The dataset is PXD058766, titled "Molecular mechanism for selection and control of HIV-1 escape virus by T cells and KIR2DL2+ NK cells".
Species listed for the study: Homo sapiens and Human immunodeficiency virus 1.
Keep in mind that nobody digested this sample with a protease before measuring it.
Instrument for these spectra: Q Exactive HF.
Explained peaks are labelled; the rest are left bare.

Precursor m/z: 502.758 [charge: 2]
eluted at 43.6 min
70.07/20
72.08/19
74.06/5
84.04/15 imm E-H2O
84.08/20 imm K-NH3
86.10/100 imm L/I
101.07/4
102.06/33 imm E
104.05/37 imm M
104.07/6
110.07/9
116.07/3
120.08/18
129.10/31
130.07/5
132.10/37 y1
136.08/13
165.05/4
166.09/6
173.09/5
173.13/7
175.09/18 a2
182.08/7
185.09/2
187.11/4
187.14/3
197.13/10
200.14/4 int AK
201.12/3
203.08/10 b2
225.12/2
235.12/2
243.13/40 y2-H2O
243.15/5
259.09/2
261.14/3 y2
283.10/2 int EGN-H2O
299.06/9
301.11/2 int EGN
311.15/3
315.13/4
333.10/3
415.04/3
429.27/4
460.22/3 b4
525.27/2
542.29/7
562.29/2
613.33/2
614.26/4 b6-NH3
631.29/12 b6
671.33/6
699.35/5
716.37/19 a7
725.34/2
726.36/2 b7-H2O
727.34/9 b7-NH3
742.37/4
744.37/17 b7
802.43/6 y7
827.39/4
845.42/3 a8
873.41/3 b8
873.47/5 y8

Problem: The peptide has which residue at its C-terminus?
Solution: L/I, that is, leucine or isoleucine.

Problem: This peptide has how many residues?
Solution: 9 residues long.

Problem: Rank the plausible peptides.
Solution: MAKEGNLEL 0.99

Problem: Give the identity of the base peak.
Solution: That's imm L/I at m/z 86.10, in other words the immonium ion of leucine or isoleucine.

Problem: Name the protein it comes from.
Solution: Small ribosomal subunit protein mS35 (MRPS35, P82673, Homo sapiens), residues 97 to 105.

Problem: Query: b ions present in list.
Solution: b2, b4, b6, b7 and b8.